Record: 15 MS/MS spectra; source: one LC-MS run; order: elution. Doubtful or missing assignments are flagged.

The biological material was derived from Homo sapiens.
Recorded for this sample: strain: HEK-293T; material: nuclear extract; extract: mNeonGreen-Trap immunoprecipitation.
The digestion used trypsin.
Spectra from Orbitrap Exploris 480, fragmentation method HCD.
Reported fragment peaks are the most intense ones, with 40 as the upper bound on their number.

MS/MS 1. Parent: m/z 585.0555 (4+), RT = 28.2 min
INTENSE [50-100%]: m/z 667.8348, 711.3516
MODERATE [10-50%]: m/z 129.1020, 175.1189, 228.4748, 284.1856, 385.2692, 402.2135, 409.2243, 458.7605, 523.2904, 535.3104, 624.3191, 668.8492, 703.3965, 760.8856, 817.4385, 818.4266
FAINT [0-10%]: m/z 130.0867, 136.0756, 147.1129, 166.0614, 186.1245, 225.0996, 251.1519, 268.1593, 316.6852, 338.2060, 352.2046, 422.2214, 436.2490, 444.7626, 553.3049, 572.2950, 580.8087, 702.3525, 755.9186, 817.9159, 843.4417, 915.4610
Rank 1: LHRGAPANVSSSDLTGRQEVSR (99%)
Monoisotopic mass: 2336.1945 Da
Peak labels: y13++ (711.3516); y12++ (667.8348); b8++ (409.2243); b8 (817.4385); b5 (535.3104); y9++ (523.2904); y14++ (760.8856); y1 (175.1189); y11++ (624.3191); b7 (703.3965); b9++ (458.7605); y15++ (817.9159); b7++ (352.2046); y10++ (580.8087); y13-H2O++ (702.3525); b6++ (316.6852); b2 (251.1519); b5++ (268.1593); y8-NH3 (915.4610); y10-NH3++ (572.2950)

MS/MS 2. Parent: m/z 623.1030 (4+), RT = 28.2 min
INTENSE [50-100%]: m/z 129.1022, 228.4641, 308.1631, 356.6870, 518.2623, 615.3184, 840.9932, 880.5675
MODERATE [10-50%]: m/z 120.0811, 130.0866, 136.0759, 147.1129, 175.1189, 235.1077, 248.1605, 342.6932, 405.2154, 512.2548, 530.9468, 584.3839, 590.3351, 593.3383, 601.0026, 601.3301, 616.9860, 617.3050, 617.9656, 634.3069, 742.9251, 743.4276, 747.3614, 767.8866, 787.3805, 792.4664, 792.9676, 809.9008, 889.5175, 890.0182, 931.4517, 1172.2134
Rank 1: KEM(ox)LPPPPVSSSSQKPAKPALKR (90%)
Monoisotopic mass: 2488.3836 Da
Peak labels: y16++ (840.9932); b5++ (308.1631); b5 (615.3184); b4 (518.2623); y8 (880.5675); b6++ (356.6870); y14++ M+1 (743.4276); y14++ (742.9251); y1 (175.1189); y17++ M+1 (890.0182); y15++ M+1 (792.9676); y17++ (889.5175); y15++ (792.4664); y5 (584.3839); b7++ (405.2154); y17+++ (593.3383)

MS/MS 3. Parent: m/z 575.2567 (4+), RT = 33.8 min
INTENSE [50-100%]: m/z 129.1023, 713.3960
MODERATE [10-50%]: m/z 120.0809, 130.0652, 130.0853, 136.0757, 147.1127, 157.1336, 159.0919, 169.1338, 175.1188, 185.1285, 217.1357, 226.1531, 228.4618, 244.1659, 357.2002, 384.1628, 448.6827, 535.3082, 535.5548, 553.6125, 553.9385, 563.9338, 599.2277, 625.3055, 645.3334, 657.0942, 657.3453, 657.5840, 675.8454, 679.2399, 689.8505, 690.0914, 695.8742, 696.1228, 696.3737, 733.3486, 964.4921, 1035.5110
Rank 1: HYNTNHEADDWCVPSREPK (90%)
Monoisotopic mass: 2296.9920 Da
Peak labels: y6 (713.3960); y1-H2O (129.1023); b10++ (599.2277); imm Y (136.0757); y6-NH3 (696.3737); imm W (159.0919); y2-H2O (226.1531); y2 (244.1659); y6++ (357.2002); y1 (147.1127); y1-NH3 (130.0853); b6++ (384.1628); b7++ (448.6827)

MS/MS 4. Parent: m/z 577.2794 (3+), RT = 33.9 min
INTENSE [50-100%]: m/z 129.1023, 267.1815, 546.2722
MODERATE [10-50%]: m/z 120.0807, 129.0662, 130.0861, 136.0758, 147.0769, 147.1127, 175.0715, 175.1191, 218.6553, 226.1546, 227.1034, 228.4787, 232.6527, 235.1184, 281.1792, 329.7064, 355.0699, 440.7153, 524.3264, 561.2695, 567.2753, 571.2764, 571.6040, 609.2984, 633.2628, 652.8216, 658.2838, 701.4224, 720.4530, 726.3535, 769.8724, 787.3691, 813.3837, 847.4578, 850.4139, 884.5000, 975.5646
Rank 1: SSSFGRIDRDSYSPR (90%)
Monoisotopic mass: 1728.8180 Da
Peak labels: y1 (175.1191); imm Y (136.0758); y13-NH3++ (769.8724); a2 (147.0769); imm F (120.0807); parent-H2O+++ (571.2764); y7++ (440.7153); parent-NH3+++ (571.6040); y11-NH3++ (652.8216); y12-NH3++ (726.3535); b10++ (561.2695); y5 (609.2984); b2 (175.0715); y14-NH3++ (813.3837)

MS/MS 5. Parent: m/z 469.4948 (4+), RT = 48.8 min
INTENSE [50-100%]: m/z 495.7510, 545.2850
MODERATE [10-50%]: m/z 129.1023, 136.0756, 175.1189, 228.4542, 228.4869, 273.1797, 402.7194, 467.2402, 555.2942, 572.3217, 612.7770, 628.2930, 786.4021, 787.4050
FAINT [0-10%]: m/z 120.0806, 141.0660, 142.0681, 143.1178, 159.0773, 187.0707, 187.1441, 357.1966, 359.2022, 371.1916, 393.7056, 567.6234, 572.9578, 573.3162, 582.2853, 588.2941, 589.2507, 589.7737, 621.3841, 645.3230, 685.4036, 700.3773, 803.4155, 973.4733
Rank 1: EQLSSLQEELESLLEK (60%)
Peak labels: y9++ (545.2850); y5-NH3 (572.3217); y1-H2O (129.1023); b7 (786.4021); b3 (371.1916); y6-H2O (700.3773)

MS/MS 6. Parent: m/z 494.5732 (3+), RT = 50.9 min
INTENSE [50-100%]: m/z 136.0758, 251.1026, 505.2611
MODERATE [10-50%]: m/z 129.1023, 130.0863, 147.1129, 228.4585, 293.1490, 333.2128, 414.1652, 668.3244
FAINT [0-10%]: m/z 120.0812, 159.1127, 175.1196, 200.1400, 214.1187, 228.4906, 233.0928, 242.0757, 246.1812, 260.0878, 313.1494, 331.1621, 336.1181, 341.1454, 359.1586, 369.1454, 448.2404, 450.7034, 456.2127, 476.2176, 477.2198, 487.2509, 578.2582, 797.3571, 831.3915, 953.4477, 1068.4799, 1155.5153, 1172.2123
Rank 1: VNISDGVKDEFCR (90%)
Monoisotopic mass: 1480.6980 Da
Peak labels: b7-NH3 (668.3244); y10++ (578.2582); y6 (797.3571); b2 (214.1187); y8 (953.4477); y10 (1155.5153); y8++ (477.2198); imm F (120.0812); y1 (175.1196); y9 (1068.4799)

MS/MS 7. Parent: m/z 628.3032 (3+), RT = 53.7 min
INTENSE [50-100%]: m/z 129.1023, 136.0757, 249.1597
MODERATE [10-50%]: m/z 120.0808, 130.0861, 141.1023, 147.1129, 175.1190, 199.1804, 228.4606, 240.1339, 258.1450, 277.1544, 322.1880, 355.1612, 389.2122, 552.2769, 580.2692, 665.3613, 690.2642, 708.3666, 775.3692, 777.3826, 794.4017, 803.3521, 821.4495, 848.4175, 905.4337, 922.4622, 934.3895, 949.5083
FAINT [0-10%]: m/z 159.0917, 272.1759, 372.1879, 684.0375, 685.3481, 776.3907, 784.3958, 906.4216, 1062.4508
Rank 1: RDEDSSLMQLKEEFR (99%)
Monoisotopic mass: 1881.8891 Da
Peak labels: b7 (803.3521); y1 (175.1190); y5 (708.3666); imm F (120.0808); y6 (821.4495); b6 (690.2642); b8 (934.3895); y4 (580.2692); y7 (949.5083); y2 (322.1880); b9 (1062.4508)

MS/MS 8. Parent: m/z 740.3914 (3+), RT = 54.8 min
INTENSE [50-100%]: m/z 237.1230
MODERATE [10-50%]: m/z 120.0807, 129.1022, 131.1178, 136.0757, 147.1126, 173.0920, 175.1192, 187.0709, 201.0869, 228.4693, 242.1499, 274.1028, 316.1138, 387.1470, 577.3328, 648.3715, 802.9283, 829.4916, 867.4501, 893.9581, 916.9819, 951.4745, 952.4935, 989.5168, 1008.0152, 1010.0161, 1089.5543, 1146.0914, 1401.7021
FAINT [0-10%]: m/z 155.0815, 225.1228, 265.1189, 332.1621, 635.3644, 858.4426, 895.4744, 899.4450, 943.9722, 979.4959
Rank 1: LQSTSERLAETQNIAPSFVK (90%)
Monoisotopic mass: 2218.1594 Da
Peak labels: y18++ (989.5168); y5 (577.3328); b2 (242.1499); y1-H2O (129.1022); imm F (120.0807); y6 (648.3715); y1 (147.1126); b2-NH3 (225.1228); y16++ (895.4744)

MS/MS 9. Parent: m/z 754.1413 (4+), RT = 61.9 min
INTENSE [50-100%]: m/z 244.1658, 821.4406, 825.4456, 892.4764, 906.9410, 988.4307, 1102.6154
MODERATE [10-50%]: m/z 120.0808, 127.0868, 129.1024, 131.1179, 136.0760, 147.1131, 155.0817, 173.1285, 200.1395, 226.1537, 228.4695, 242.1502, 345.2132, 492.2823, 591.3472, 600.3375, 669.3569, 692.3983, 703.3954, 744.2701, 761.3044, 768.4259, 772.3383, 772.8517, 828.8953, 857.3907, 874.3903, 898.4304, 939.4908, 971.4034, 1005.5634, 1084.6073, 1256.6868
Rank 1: KCVSCQNLNPSNKELVGPPLAETVFTPK (90%)
Monoisotopic mass: 3012.5413 Da
Peak labels: y10 (1102.6154); y8 (892.4764); y2 (244.1658); y7 (821.4406); y6 (692.3983); y1-H2O (129.1024); y11++ (600.3375); y3 (345.2132); y9 (1005.5634); y4 (492.2823); internal GP-CO (127.0868); imm F (120.0808); y5 (591.3472); internal GP (155.0817); y12 (1256.6868); y1 (147.1131); internal PSNKEL (669.3569); y10-H2O (1084.6073); y2-H2O (226.1537)

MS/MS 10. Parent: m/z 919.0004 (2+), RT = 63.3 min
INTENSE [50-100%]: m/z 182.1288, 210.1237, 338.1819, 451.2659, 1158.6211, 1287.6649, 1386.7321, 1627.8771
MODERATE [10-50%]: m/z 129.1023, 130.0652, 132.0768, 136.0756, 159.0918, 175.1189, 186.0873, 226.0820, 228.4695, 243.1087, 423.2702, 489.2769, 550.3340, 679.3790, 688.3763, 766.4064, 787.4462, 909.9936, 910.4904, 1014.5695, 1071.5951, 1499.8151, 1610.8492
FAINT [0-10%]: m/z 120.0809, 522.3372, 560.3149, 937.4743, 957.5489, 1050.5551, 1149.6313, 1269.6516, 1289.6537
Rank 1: LIPMLNPDGVVRGHYR (90%)
Monoisotopic mass: 1835.9829 Da
Peak labels: y2 (338.1819); b5-H2O (550.3340); b14 (1499.8151); parent-NH3++ (910.4904); y1 (175.1189); parent-H2O++ (909.9936); imm Y (136.0756); y14 (1610.8492); y5 (688.3763); y6 (787.4462); b10 (1050.5551); b11 (1149.6313); y11 (1269.6516)

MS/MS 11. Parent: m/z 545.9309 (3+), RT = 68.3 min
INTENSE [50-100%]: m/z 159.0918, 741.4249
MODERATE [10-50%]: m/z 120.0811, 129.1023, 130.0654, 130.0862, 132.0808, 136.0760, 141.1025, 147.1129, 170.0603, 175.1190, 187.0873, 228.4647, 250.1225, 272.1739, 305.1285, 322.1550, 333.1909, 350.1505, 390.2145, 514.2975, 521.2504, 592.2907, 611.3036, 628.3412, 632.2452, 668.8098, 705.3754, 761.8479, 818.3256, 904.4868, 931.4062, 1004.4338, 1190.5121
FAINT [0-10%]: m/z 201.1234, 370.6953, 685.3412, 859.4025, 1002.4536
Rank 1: LWDRNMDIAMGWK (99%)
Monoisotopic mass: 1634.7698 Da
Peak labels: imm W (159.0918); b7 (931.4062); y1 (147.1129); y1-H2O (129.1023); y5 (592.2907); y12++ (761.8479); a2 (272.1739); y3 (390.2145); y1-NH3 (130.0862); y11++ (668.8098); y4 (521.2504); y2 (333.1909); y6 (705.3754); y10++ (611.3036); b5 (685.3412)

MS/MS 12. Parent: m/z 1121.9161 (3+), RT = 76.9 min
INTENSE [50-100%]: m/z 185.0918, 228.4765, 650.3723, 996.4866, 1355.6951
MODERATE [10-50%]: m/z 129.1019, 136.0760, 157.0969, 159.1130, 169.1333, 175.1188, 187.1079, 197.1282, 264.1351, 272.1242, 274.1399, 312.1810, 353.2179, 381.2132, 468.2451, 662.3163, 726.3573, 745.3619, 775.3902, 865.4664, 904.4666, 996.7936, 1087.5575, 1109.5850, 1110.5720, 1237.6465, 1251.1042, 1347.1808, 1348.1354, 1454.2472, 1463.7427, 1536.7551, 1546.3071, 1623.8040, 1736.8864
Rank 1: SVSPSPVPLSSNYIAQISNGQQLMSQPQLHR (90%)
Monoisotopic mass: 3362.7041 Da
Peak labels: y5 (650.3723); y24++ (1355.6951); internal SP (185.0918); internal PSPV (381.2132); y7 (865.4664); y14 (1623.8040); y1 (175.1188); internal PV-CO (169.1333); a2 (159.1130); b2 (187.1079); y24-NH3++ (1347.1808); y9 (1109.5850); internal SPS (272.1242); internal SP-CO (157.0969); y10 (1237.6465); b3 (274.1399); y2 (312.1810); internal PV (197.1282); y15 (1736.8864); internal PLSSNY (662.3163); y13 (1536.7551); imm Y (136.0760)

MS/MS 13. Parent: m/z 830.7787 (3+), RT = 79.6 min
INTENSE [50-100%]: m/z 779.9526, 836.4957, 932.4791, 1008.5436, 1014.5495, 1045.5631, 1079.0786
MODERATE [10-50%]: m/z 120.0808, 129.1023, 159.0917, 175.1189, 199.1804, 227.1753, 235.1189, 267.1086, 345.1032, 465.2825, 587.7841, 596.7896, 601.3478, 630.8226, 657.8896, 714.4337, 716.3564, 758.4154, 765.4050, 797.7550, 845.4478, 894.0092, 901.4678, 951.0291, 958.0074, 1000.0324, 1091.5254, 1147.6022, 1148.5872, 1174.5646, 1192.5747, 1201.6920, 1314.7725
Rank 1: VPHELIECWTLEERPLLGSLR (90%)
Monoisotopic mass: 2489.3101 Da
Peak labels: y17++ (1014.5495); y18++ (1079.0786); y19+++ (765.4050); y16++ (958.0074); y19++ (1147.6022); y15++ (901.4678); y1 (175.1189); y20+++ (797.7550); imm W (159.0917)

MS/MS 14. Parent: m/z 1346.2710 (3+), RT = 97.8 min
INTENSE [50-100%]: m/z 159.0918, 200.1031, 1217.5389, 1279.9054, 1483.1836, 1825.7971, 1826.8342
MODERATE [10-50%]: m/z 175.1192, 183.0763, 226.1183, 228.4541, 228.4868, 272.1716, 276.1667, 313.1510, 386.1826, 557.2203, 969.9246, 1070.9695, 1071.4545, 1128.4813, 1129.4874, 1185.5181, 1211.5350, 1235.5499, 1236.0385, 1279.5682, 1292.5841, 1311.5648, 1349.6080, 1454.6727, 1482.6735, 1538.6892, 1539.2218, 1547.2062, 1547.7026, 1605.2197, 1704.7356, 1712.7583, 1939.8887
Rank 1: AQWPQSEDEGPLNLTLDSDGGRELDCQLCGAWFETR (60%)
Peak labels: b2 (200.1031); imm W (159.0918); y15 (1826.8342); y34+++ (1279.9054); b14-H2O (1547.7026); y20++ (1129.4874); b2-NH3 (183.0763); b3 (386.1826); y2 (276.1667); internal PQSED (557.2203); y1 (175.1192); y28-H2O++ (1539.2218); internal PQS (313.1510)

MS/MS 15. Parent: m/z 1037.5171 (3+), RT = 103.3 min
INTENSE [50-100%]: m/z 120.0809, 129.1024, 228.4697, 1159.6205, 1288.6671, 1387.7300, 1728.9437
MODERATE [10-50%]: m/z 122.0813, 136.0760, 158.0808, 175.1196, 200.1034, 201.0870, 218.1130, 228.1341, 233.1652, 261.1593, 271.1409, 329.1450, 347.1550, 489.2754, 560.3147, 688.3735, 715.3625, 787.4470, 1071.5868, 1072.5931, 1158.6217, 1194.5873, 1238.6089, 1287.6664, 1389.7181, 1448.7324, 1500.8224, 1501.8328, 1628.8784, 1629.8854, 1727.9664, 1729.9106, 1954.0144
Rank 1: LFFDLAQEEENVLDAEFLKNELDNVR (60%)
Peak labels: imm F (120.0809); y12-H2O++ (715.3625); a2 (233.1652); b2 (261.1593); y1 (175.1196)